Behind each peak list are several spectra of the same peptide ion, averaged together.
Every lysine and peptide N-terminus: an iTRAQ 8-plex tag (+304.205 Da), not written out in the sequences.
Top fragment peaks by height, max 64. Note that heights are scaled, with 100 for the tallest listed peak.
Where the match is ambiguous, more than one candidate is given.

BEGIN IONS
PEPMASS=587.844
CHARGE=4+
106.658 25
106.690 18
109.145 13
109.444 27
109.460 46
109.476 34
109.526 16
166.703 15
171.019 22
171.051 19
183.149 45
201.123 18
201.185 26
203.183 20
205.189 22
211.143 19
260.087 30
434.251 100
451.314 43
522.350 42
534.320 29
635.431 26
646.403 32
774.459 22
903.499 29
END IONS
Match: EVLQELSGDLDPIIAK - 90%
Modified residues: only the fixed ones
Chemical formula: C91[13C]14H178N24[15N]2O33
Theoretical neutral mass: 2347.3460 Da
Intensity explained: 44%
Cleavages seen: 7 of 15
Residues the ladder does not order: V2-L3, L6-I13
Ions assigned: {"y1+": 451.314, "y2+": 522.350, "y3+": 635.431, "b1+": 434.251, "b3+": 646.403, "b4+": 774.459, "b5+": 903.499, "internal-SGD": 260.087}

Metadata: Species sampled: Arabidopsis thaliana. Precursor fragmentation: HCD.